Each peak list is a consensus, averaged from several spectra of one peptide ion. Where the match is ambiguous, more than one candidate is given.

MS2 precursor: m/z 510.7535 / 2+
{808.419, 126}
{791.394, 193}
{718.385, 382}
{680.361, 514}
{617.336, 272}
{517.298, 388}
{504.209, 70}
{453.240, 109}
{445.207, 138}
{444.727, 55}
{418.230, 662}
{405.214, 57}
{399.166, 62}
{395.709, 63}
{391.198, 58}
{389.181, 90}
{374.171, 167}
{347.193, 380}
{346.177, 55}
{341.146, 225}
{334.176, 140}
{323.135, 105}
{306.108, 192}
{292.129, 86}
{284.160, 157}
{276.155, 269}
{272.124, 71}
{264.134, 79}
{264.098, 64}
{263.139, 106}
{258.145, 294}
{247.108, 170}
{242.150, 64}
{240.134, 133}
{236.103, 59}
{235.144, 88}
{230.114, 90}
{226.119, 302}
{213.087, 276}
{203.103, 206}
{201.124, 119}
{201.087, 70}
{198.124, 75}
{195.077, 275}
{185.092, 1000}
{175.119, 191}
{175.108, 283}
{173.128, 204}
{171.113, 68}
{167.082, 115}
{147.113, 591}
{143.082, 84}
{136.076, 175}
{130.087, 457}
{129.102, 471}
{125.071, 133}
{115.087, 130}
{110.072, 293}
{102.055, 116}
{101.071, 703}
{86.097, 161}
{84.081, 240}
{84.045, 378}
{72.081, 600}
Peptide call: DPQYVAAEK (confidence 0.99)
Modifications: none | Elemental formula: C45H69N11O16 | Monoisotopic mass: 1019.4924 Da | Intensity explained: 74% | Bonds covered: 8 of 8 | Order taken from the database: none
Ion assignments: 147.113 (y1); 276.155 (y2); 347.193 (y3); 418.230 (y4); 517.298 (y5); 680.361 (y6); 808.419 (y7); 453.240 (y8++); 213.087 (b2); 341.146 (b3); 504.209 (b4); 129.102 (y1-H2O); 130.087 (y1-NH3); 258.145 (y2-H2O); 791.394 (y7-NH3); 395.709 (y7-H2O++); 444.727 (y8-NH3++); 195.077 (b2-H2O); 323.135 (b3-H2O); 185.092 (a2); 115.087 (internal-AA-CO); 143.082 (internal-AA); 171.113 (internal-VA); 198.124 (internal-PQ-CO); 201.087 (internal-AE); 226.119 (internal-PQ); 235.144 (internal-YV-CO); 242.150 (internal-VAA); 263.139 (internal-YV); 264.134 (internal-QY-CO); 272.124 (internal-AAE); 292.129 (internal-QY); 334.176 (internal-YVA); 389.181 (internal-PQY); 391.198 (internal-QYV); 405.214 (internal-YVAA); 72.081 (immonium V); 84.045 (immonium E-H2O); 84.081 (immonium K-NH3); 101.071 (immonium Q); 102.055 (immonium E); 136.076 (immonium Y)

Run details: The material is from Escherichia coli. Fragmentation by HCD.